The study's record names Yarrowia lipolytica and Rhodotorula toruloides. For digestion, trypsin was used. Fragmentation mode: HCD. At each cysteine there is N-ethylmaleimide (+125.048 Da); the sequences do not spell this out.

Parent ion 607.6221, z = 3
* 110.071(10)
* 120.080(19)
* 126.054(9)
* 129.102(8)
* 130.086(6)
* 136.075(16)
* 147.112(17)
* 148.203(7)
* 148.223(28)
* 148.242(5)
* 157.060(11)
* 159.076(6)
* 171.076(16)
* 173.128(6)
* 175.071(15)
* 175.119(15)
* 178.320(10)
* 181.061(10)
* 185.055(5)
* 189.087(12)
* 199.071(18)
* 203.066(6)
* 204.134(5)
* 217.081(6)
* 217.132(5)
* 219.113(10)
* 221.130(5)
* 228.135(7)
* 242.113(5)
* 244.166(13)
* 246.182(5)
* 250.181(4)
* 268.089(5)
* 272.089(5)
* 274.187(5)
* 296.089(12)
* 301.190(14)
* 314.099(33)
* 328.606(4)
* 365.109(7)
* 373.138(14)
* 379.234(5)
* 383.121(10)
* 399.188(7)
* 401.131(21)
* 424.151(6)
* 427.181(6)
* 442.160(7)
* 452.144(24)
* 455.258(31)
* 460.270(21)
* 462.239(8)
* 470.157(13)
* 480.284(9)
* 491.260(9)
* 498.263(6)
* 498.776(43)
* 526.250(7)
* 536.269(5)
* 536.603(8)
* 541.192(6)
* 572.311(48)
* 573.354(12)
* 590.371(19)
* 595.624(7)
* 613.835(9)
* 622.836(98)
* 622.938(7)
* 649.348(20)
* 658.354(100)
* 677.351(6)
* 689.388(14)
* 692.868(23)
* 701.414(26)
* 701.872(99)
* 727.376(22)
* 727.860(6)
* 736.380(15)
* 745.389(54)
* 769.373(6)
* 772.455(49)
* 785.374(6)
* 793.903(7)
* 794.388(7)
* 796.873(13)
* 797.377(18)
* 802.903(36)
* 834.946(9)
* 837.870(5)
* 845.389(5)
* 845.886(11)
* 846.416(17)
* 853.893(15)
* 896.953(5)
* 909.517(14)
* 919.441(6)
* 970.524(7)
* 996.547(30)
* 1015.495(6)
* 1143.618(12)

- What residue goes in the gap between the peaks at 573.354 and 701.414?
  The observed gap, 128.060, agrees with the residue mass of glutamine (Q), 128.059.

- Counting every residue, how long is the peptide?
  16 amino acid residues.

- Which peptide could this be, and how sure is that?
  ESDSSATFSHAQIWVR
Confidence: 0.99

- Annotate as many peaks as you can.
  175.12: y1 | 274.19: y2 | 460.27: y3 | 573.35: y4 | 701.41: y5 | 772.46: y6 | 909.52: y7 | 455.26: y7++ | 996.55: y8 | 498.78: y8++ | 1143.62: y9 | 572.31: y9++ | 622.84: y10++ | 658.35: y11++ | 701.87: y12++ | 745.39: y13++ | 802.90: y14++ | 846.42: y15++ | 217.08: b2 | 613.84: y10-H2O++ | 649.35: y11-H2O++ | 692.87: y12-H2O++ | 736.38: y13-H2O++ | 793.90: y14-H2O++ | 794.39: y14-NH3++ | 199.07: b2-H2O | 314.10: b3-H2O | 401.13: b4-H2O | 189.09: a2 | 157.06: int(SS-H2O) | 159.08: int(SA) | 175.07: int(SS) | 203.07: int(SD) | 110.07: imm H | 120.08: imm F